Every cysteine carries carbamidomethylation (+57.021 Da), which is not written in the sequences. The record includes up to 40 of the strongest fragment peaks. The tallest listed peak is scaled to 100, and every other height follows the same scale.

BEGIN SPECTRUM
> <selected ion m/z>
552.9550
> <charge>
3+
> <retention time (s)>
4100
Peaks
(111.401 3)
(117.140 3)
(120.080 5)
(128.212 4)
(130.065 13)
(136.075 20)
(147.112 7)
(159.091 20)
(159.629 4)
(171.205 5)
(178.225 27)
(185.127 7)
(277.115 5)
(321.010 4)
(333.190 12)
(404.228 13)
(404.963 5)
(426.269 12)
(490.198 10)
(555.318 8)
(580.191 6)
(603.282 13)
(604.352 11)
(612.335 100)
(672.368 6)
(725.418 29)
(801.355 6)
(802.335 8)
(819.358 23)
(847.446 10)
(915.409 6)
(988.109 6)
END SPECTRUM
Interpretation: IDM(+15.99)NLTDLLGELQR(+10.01)
Posterior probability: 0.99
Modified residues: oxidation on M3 and a heavy SILAC label on R14; Elemental formula: C63[13C]6H119N15[15N]4O25S; Error: +0.2 ppm; Bond coverage: 8 of 13; Precursor neutral mass: 1655.843 Da
Identified fragments: 185.127 is y1+ | 426.269 is y3+ | 490.198 is b4+ | 555.318 is y4+ | 603.282 is b5+ | 612.335 is y5+ | 725.418 is y6+ | 802.335 is b7-NH3+ | 819.358 is b7+ | 915.409 is b8-NH3+

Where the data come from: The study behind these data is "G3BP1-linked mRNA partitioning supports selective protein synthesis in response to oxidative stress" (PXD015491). The biological material was derived from Homo sapiens. The sample: strain: PC-3; material: cells; extract: streptavidin pull-down of APEX-biotinylated proteins; silac mix: light empty-vector APEX control and heavy APEX-G3BP1. The digest was prepared with trypsin. Instrument = Orbitrap Fusion Lumos; fragmentation = HCD.